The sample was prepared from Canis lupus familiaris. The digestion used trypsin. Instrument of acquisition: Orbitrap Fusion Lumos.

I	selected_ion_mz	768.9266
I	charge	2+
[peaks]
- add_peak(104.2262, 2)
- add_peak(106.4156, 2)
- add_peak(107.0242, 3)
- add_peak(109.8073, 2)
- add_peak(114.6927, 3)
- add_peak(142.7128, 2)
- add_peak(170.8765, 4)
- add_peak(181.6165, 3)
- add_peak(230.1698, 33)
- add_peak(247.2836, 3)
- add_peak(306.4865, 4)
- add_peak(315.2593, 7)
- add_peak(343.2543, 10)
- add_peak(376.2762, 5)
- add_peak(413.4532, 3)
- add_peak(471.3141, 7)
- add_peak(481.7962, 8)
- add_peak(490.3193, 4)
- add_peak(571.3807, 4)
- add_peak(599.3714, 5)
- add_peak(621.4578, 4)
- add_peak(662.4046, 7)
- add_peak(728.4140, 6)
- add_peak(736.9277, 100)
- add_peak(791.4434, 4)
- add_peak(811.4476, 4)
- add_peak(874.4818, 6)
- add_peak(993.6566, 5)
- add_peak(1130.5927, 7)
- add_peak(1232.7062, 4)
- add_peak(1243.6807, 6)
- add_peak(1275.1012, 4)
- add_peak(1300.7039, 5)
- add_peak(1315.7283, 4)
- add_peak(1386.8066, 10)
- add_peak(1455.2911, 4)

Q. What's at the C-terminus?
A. Residue: lysine (K).

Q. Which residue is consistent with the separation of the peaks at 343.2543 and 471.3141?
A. The match is glutamine (Q): gap 128.0598, residue mass 128.0586.

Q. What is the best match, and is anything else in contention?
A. [TMT6plex]-IQQM[Oxidation]EATNK[TMT6plex]
ID confidence: near certain

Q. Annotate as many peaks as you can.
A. 230.1698 = tag ion | 315.2593 = a1 | 343.2543 = b1 | 376.2762 = y1 | 471.3141 = b2 | 490.3193 = y2 | 571.3807 = a3 | 599.3714 = b3 | 662.4046 = y4 | 736.9277 = prec-CH4SO++ | 791.4434 = y5 | 811.4476 = b5-CH4SO | 874.4818 = y6-CH4SO

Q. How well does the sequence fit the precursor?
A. Computed m/z 768.9264, giving +0.2 ppm error.

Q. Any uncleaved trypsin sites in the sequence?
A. There are none.

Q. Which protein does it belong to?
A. Phosphodiesterase 4D interacting protein (PDE4DIP, A0A8C0RFM1), residues 480 to 488; number of other genes with the same peptide: 6.